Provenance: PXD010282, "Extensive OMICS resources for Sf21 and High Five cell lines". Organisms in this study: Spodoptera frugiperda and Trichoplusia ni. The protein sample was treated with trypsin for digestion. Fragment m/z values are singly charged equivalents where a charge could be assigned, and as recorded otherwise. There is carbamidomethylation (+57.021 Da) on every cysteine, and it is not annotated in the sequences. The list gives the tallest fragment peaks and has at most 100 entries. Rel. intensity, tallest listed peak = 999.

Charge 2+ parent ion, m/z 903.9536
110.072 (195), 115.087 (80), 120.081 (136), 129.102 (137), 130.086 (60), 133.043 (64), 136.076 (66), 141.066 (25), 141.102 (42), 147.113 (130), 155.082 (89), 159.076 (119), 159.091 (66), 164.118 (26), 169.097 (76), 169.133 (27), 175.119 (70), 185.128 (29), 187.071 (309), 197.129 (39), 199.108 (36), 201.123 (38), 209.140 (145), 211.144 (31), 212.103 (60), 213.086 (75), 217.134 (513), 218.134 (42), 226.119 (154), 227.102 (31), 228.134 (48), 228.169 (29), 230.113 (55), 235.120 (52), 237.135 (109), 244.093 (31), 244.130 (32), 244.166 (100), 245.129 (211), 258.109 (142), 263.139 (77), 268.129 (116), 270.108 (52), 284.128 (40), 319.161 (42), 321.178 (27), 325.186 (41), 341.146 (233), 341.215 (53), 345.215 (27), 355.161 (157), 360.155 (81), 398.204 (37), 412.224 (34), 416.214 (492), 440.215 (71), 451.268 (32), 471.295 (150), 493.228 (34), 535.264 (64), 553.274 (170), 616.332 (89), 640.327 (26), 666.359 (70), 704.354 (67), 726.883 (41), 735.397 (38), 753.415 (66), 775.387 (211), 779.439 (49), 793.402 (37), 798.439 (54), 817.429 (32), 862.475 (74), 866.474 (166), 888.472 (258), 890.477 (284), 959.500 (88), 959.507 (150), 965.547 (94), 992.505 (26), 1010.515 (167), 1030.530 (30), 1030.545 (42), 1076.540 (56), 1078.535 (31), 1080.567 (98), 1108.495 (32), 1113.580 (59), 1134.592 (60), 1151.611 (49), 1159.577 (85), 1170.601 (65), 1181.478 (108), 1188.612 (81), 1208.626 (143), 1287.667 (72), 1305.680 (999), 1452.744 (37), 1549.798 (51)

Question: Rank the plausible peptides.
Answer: DAAPFPGADVSLLHPGDK [0.99]

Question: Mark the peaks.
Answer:
ion	m/z
y(1)	147.113
y(3)	319.161
y(4)	416.214
y(5)	553.274
y(6)	666.359
y(7)	779.439
y(8)	866.474
y(9)	965.547
y(10)	1080.567
y(11)	1151.611
y(12)	1208.626
y(13)	1305.680
y(14)	1452.744
y(14)++	726.883
y(15)	1549.798
b(2)	187.071
b(3)	258.109
b(4)	355.161
y(1)-H2O	129.102
y(1)-NH3	130.086
y(2)-H2O	244.130
y(4)-H2O	398.204
y(5)-H2O	535.264
y(13)-H2O	1287.667
a(2)	159.076
a(3)	230.113
internal AP-CO	141.102
internal PG	155.082
internal AP	169.097
internal SL	201.123
internal PF-CO	217.134
internal PGA	226.119
internal HP	235.120
internal GAD	244.093
internal PF	245.129
internal PGD	270.108
internal PGAD	341.146
internal PGADV	440.215
internal SLLH	451.268
immonium H	110.072
immonium F	120.081